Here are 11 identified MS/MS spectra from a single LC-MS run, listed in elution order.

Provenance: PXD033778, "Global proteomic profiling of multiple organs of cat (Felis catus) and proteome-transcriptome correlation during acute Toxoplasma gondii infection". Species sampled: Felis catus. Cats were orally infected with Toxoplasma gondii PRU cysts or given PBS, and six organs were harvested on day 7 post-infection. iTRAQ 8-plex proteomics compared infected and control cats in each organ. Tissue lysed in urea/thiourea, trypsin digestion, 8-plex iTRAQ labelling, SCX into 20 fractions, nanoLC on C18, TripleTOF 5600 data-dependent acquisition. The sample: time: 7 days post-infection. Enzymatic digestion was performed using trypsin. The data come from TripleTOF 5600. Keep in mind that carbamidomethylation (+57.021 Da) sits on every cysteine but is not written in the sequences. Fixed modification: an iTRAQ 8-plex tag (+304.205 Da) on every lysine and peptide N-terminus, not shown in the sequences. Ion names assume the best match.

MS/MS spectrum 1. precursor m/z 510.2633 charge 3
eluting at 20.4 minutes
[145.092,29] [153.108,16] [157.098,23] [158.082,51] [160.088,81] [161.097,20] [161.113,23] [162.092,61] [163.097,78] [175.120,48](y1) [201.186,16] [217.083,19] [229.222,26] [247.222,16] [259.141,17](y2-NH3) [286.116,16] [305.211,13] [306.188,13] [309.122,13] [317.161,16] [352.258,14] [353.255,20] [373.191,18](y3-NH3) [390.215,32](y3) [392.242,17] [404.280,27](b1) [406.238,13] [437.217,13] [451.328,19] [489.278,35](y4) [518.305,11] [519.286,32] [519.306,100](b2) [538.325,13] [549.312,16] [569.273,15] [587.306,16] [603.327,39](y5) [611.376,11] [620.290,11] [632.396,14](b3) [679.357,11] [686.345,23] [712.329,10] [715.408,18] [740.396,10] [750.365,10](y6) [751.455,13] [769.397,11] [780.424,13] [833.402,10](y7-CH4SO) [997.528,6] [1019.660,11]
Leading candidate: VDLM[Oxidation]M[Oxidation]NVNTR, 99%
Modified residues: oxidation on M4 and oxidation on M5; Calculated monoisotopic mass: 1527.7692 Da; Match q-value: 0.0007

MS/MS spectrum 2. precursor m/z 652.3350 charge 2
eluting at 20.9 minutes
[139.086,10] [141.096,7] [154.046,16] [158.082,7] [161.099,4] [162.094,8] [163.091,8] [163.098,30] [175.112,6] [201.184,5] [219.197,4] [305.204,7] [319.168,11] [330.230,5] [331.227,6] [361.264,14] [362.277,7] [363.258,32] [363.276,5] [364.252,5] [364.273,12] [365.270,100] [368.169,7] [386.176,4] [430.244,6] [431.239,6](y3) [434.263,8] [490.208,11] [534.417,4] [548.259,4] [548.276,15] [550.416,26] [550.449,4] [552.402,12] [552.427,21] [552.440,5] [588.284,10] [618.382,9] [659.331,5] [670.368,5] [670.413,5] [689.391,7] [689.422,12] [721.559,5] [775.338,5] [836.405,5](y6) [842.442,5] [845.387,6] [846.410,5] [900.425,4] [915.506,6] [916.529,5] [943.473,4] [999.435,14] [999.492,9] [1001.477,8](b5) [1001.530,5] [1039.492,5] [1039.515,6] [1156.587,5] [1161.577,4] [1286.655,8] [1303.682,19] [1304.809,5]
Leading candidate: YEFEQQR, 90%
Modified residues: only the fixed ones; Calculated monoisotopic mass: 1302.6511 Da; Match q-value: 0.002

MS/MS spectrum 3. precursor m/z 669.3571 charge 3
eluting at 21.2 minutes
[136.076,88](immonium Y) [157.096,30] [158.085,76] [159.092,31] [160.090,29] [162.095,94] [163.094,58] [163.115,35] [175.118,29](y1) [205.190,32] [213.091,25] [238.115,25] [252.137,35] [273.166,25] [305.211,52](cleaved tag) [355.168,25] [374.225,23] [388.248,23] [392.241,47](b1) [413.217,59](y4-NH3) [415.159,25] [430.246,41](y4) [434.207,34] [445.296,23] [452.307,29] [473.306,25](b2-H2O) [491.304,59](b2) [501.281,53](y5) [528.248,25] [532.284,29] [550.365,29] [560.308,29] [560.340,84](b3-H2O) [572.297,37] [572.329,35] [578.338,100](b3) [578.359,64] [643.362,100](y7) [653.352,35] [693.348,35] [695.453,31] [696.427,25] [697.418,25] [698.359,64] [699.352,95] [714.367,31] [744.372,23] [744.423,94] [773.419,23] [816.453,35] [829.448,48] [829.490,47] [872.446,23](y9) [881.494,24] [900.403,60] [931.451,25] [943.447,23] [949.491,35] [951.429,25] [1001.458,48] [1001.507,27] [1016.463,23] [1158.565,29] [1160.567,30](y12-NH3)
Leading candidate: SVSPPGYAAQTAAAPASR, 90%
Modified residues: only the fixed ones; Calculated monoisotopic mass: 2005.0536 Da; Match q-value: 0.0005

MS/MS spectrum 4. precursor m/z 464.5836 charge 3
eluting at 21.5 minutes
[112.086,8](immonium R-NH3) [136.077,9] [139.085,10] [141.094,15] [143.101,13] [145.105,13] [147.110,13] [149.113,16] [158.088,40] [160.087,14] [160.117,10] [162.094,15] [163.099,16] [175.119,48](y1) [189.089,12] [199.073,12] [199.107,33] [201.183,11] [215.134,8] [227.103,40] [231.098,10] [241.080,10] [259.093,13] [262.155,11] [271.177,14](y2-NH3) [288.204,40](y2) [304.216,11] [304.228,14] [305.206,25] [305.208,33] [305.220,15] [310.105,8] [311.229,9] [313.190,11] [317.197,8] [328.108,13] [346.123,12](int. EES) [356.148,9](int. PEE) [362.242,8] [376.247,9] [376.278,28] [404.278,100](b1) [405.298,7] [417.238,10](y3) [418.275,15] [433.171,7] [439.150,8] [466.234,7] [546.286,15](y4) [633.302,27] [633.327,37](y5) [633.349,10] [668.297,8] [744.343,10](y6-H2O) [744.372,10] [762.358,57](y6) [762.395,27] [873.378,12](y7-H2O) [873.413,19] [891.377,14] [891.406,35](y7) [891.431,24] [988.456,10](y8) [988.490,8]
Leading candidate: VPEESEELR, 99%
Modified residues: only the fixed ones; Calculated monoisotopic mass: 1390.7247 Da; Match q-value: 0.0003

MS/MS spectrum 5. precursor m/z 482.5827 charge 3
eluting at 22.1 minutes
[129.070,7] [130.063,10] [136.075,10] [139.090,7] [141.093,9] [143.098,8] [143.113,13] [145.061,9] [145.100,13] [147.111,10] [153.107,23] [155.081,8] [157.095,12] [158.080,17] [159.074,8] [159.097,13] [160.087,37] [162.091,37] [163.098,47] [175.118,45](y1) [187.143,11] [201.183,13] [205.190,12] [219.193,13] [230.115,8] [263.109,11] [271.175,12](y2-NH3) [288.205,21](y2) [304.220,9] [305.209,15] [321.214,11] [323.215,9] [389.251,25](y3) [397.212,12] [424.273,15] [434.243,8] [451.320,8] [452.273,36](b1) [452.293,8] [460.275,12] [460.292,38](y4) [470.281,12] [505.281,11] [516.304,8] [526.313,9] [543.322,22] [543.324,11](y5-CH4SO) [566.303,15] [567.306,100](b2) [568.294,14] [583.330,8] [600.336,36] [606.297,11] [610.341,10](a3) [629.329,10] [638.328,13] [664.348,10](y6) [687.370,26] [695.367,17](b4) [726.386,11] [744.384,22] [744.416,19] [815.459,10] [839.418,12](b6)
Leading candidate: FDAGSGM[Oxidation]ATIR, 99%
Modified residues: oxidation on M7; Calculated monoisotopic mass: 1444.7287 Da; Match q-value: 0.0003

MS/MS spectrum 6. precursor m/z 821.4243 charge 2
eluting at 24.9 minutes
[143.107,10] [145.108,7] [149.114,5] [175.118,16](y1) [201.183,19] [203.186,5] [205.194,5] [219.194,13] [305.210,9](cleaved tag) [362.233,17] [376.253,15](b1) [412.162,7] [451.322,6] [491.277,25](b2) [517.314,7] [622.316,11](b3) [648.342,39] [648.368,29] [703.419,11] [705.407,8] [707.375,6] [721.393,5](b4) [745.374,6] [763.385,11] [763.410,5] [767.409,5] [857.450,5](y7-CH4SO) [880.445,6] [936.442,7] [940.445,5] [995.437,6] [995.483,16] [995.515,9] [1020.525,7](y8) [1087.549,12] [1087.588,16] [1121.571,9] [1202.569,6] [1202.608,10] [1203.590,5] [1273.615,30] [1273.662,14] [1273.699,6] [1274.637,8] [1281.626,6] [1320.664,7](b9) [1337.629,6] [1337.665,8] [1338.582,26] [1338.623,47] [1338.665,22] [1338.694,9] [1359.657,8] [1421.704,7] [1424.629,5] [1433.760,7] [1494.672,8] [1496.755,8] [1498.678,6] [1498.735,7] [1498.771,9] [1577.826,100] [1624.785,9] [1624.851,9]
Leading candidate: ADMVETQQLM[Oxidation]R, 90%
Modified residues: oxidation on M10; Calculated monoisotopic mass: 1640.8169 Da; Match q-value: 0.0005

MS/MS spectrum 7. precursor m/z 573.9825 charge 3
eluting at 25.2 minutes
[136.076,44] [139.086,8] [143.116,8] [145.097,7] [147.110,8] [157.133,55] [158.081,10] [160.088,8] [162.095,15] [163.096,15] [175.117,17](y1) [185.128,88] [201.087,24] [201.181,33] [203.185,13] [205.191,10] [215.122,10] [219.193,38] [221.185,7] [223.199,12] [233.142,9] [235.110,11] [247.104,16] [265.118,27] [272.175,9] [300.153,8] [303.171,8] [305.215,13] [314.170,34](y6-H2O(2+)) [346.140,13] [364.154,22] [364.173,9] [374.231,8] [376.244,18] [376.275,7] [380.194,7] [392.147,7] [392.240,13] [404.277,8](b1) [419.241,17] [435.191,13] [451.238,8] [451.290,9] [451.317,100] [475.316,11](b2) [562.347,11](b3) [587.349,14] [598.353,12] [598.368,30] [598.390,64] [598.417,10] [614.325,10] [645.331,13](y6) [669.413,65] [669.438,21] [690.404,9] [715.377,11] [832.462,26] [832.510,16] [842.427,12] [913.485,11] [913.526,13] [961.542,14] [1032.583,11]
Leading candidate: VASSPVMVSNPATR, 90%
Modified residues: only the fixed ones; Calculated monoisotopic mass: 1718.9292 Da; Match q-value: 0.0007

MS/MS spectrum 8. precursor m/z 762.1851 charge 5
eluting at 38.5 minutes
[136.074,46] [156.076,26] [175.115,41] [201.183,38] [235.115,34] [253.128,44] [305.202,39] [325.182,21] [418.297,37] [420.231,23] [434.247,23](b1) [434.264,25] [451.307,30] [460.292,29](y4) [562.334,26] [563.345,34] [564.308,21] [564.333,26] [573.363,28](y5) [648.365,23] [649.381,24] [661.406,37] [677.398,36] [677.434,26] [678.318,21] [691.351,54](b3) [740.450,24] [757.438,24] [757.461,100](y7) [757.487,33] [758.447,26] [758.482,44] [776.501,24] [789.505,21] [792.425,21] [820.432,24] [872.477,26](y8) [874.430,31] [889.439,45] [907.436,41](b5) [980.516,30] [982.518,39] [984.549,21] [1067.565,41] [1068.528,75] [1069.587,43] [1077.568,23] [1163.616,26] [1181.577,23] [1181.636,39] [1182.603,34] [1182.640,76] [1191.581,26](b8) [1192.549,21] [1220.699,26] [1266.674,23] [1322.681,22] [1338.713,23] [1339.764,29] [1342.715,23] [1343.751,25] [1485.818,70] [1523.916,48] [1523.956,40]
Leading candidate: EQEESLGNPVQHSPLDVQIAGDGTEDPSLTALR, 90%
Modified residues: only the fixed ones; Calculated monoisotopic mass: 3805.8913 Da; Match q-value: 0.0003

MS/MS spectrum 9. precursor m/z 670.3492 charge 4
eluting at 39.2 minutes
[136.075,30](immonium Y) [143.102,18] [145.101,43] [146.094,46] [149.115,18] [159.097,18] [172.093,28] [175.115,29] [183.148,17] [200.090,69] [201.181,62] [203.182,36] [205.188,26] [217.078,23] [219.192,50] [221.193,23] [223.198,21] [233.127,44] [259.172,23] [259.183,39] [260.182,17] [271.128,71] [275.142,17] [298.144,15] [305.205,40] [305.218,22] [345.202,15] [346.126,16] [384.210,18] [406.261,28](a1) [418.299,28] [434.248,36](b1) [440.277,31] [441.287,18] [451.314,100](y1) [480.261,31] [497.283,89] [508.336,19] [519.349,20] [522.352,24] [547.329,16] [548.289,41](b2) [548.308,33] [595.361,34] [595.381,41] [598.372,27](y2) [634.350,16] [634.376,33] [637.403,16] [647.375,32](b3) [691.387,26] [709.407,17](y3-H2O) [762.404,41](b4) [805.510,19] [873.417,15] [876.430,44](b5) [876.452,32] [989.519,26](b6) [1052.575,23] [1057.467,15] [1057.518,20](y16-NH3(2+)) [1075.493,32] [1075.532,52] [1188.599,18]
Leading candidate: ENVDNLQSSLTPYADEFK, 90%
Modified residues: only the fixed ones; Calculated monoisotopic mass: 2677.3696 Da; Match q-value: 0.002

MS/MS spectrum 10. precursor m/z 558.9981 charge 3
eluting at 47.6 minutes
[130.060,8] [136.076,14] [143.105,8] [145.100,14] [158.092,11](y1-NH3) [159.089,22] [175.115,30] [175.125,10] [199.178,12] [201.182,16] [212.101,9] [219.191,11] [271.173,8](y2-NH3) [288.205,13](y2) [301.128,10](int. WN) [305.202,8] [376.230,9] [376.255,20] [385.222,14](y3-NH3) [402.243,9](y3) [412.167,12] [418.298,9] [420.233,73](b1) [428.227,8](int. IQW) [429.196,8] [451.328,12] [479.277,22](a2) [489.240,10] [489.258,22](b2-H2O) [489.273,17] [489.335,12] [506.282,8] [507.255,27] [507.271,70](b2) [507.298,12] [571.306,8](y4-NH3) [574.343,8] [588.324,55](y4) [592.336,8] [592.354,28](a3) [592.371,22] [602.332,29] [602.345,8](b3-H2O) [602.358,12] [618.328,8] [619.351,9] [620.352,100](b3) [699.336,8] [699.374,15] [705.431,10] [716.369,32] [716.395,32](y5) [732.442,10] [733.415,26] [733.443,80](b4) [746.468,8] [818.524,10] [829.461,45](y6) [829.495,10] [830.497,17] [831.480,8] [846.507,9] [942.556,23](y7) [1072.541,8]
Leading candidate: DSLLIIQWNIR, 99%
Modified residues: only the fixed ones; Calculated monoisotopic mass: 1673.9771 Da; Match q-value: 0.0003

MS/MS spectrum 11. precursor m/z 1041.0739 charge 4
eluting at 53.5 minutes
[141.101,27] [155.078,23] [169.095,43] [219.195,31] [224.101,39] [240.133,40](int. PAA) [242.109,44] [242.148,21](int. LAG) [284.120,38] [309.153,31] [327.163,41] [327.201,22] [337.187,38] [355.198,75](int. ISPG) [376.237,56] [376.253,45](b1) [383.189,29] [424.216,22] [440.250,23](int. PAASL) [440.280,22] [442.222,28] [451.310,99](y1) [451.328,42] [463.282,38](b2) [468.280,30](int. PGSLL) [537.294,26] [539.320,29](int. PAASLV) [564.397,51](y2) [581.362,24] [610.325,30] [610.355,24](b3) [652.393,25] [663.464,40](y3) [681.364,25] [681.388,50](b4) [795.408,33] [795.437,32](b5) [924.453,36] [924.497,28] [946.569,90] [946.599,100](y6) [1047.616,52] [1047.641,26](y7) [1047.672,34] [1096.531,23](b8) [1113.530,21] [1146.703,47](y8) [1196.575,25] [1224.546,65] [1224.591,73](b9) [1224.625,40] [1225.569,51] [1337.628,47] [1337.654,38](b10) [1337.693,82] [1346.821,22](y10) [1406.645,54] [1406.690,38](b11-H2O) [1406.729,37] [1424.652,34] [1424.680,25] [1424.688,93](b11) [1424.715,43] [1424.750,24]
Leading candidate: ASFANEDGQISPGSLLLAGAIAGMPAASLVTPADVIK, 90%
Modified residues: only the fixed ones; Calculated monoisotopic mass: 4160.2653 Da; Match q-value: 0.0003